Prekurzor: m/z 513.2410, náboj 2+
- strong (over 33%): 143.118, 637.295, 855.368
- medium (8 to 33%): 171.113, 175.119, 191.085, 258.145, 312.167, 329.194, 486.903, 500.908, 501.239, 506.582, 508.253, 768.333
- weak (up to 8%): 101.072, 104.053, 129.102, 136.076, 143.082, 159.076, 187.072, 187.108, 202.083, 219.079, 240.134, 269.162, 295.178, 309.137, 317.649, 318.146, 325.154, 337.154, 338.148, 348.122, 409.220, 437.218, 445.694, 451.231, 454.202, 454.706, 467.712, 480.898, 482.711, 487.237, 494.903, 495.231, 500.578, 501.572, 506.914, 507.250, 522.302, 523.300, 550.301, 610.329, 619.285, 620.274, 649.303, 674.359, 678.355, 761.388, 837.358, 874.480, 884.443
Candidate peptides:
1) AVSMEGFER, high
Modified residues: none
Elemental formula: C43H68N12O15S
Calculated mass: 1024.4648 Da
Share of listed intensity explained: 65%
Bonds covered: 6 of 8
Source protein: Energy-coupling factor transporter ATP-binding protein EcfA (ecfA, Q6LX68)
Organism: Methanococcus maripaludis
Neutral mass: 1024.467 Da
Order not shown by the fragments: A1-V2, F7-E8
Identified fragments: 855.368 y7; 143.118 a2; 637.295 y5; 508.253 y4; 171.113 b2; 768.333 y6; 175.119 y1; 191.085 internal SM-CO; 258.145 b3; 219.079 internal SM; 619.285 y5-H2O; 104.053 imm. M; 837.358 y7-H2O; 159.076 internal EG-CO; 240.134 b3-H2O; 620.274 y5-NH3; 451.231 y3; 318.146 internal VSM; 348.122 internal SME; 187.072 internal EG; 187.108 internal VS

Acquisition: The study's record names Nitratidesulfovibrio vulgaris str. Hildenborough and Methanococcus maripaludis S2. Sample conditions: treatment: monoculture; material: whole cells; medium: CCMA medium, anaerobic, 37 °C; time: stationary phase. Digest: trypsin. Recorded with HCD fragmentation (instrument: Orbitrap Exploris 480).